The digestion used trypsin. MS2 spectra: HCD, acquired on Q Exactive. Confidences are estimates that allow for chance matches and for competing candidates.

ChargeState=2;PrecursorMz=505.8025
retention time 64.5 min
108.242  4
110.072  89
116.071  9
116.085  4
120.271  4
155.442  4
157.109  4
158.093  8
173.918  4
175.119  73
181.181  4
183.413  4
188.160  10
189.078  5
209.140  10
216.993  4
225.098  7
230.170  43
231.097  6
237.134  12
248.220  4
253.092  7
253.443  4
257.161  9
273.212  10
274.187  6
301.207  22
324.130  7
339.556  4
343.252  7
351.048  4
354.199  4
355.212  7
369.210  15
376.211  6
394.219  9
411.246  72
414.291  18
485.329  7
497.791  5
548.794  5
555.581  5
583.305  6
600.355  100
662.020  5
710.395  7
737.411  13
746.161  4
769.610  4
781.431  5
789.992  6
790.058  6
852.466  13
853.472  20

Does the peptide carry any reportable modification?
Yes, it bears a TMT 6/10/11-plex tag on the N-terminus.

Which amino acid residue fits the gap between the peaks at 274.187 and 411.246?
That is a gap of 137.059, so it matches histidine (H) (residue mass 137.059).

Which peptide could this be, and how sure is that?
(tmt)-AIADHVR
Est. probability: 0.98
Could also be: none close

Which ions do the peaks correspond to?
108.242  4 n/a
110.072  89 immonium H
116.071  9 n/a
116.085  4 n/a
120.271  4 n/a
155.442  4 n/a
157.109  4 y1-H2O+
158.093  8 y1-NH3+
173.918  4 n/a
175.119  73 y1+
181.181  4 n/a
183.413  4 n/a
188.160  10 n/a
189.078  5 n/a
209.140  10 internal HV-CO
216.993  4 n/a
225.098  7 internal DH-CO
230.170  43 cleaved tag
231.097  6 n/a
237.134  12 internal HV
248.220  4 n/a
253.092  7 internal DH
253.443  4 n/a
257.161  9 y2-NH3+
273.212  10 a1+
274.187  6 y2+
301.207  22 b1+
324.130  7 internal ADH
339.556  4 n/a
343.252  7 n/a
351.048  4 n/a
354.199  4 n/a
355.212  7 n/a
369.210  15 b5++
376.211  6 n/a
394.219  9 y3-NH3+
411.246  72 y3+
414.291  18 b2+
485.329  7 b3+
497.791  5 n/a
548.794  5 n/a
555.581  5 n/a
583.305  6 n/a
600.355  100 b4+
662.020  5 n/a
710.395  7 y6+
737.411  13 b5+
746.161  4 n/a
769.610  4 n/a
781.431  5 n/a
789.992  6 n/a
790.058  6 n/a
852.466  13 n/a
853.472  20 n/a

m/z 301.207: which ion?
m/z 301.207 is assigned as b1+, that is, the first residue (A), charge 1+.

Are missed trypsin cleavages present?
No.